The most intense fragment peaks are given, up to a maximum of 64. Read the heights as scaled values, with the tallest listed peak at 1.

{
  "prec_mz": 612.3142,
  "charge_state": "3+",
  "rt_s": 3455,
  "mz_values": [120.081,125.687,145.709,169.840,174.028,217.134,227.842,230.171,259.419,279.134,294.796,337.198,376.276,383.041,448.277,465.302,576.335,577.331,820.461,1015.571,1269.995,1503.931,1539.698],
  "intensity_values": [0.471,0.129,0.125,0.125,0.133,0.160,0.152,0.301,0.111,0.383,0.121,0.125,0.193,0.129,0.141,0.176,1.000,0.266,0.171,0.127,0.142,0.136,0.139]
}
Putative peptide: [TMT6plex]-AFQPFFVELTM[Oxidation]PY
Probability: 0.80
Also possible: something else (prob. 0.20)
Precursor neutral mass: 1833.921 Da
Matched peaks: imm F 120.081 | intact tag 230.171 | y2 279.134 | b2 448.277 | b3 576.335 | b5 820.461

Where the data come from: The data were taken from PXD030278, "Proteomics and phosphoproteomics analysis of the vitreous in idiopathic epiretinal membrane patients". The sample is from Homo sapiens. Experimental condition: material: vitreous humor. Enzymatic digestion was performed using trypsin. The measurements used Orbitrap Exploris 480 as the mass spectrometer and HCD for fragmentation.